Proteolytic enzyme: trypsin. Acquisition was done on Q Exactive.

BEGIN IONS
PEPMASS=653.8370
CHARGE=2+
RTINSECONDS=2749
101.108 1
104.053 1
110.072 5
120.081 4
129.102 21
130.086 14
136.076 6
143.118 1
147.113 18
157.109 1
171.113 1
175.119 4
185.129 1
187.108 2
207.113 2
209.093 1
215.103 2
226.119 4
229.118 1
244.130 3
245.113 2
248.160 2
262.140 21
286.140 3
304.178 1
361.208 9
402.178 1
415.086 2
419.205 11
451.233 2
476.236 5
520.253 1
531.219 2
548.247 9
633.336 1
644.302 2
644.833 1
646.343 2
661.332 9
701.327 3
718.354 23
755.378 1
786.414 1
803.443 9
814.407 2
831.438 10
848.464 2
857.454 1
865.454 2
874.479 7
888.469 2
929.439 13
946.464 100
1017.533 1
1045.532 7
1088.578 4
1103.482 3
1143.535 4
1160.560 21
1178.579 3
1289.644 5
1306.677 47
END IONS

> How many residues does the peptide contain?
11 amino acid residues.

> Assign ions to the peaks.
147.11 y1 +K; 262.14 y2 +D; 361.21 y3 +V; 476.24 y4 +D; 646.34 y6 +GL; 888.47 y8 +EL; 304.18 b2 +RF; 419.21 b3 +D; 548.25 b4 +E; 661.33 b5 +L; 718.35 b6 +G; 831.44 b7 +L; 946.46 b8 +D; 1045.53 b9 +V; 1160.56 b10 +D; 129.10 y1-H2O; 130.09 y1-NH3; 244.13 y2-H2O; 245.11 y2-NH3; 402.18 b3-NH3; 531.22 b4-NH3; 644.30 b5-NH3; 701.33 b6-NH3; 814.41 b7-NH3; 929.44 b8-NH3; 1143.54 b10-NH3; 520.25 a4; 633.34 a5; 803.44 a7; 1017.53 a9; 644.83 precursor-H2O++; 143.12 int LG-CO; 171.11 int LG; 187.11 int DV-CO; 215.10 int DV; 229.12 int LD; 286.14 int GLD; 101.11 imm K; 120.08 imm F

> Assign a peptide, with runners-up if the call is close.
1. RFDELGLDVDK, probability 99%